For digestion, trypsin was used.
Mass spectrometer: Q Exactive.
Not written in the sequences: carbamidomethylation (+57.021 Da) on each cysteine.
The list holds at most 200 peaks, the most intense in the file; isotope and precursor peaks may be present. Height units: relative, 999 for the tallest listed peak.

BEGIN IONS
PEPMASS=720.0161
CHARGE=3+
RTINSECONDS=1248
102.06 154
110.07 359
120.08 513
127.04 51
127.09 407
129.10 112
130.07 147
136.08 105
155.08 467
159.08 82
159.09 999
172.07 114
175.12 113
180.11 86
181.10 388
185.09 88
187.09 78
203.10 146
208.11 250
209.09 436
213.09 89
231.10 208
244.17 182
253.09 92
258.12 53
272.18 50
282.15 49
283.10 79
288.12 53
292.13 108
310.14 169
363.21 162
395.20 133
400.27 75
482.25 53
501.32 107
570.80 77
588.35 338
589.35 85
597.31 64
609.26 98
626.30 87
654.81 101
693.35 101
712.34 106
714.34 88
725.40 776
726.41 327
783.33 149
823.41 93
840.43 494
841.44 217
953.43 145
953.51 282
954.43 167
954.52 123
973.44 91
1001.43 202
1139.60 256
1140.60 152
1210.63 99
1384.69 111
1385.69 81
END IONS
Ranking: {"QPTEGNFSSAWIDHSTRPK": "confident, 99%"}
PTMs: none
Theoretical neutral mass: 2157.0239 Da
Bond coverage: 11 of 18
Residues whose order the peaks leave open: Q1-G5, N6-F7, P18-K19
Matched peaks: {"102.06": "imm(E)", "110.07": "imm(H)", "120.08": "imm(F)", "129.10": "y1-H2O", "159.08": "int. SA", "159.09": "imm(W)", "172.07": "int. GN", "203.10": "int. TE-CO", "208.11": "b2-H2O", "209.09": "b2-NH3", "213.09": "int. TE-H2O", "231.10": "int. TE", "244.17": "y2", "253.09": "int. DH", "258.12": "int. AW", "288.12": "int. TEG", "310.14": "b3-NH3", "363.21": "y6^2+", "400.27": "y3", "482.25": "int. HSTR", "501.32": "y4", "588.35": "y5", "589.35": "y5 13C", "609.26": "b6-H2O", "714.34": "p-NH3^3+", "725.40": "y6", "726.41": "y6 13C", "823.41": "y14^2+", "840.43": "y7", "841.44": "y7 13C", "953.51": "y8", "954.52": "y8 13C", "1001.43": "b10-H2O", "1139.60": "y9", "1140.60": "y9 13C", "1210.63": "y10", "1384.69": "y12", "1385.69": "y12 13C"}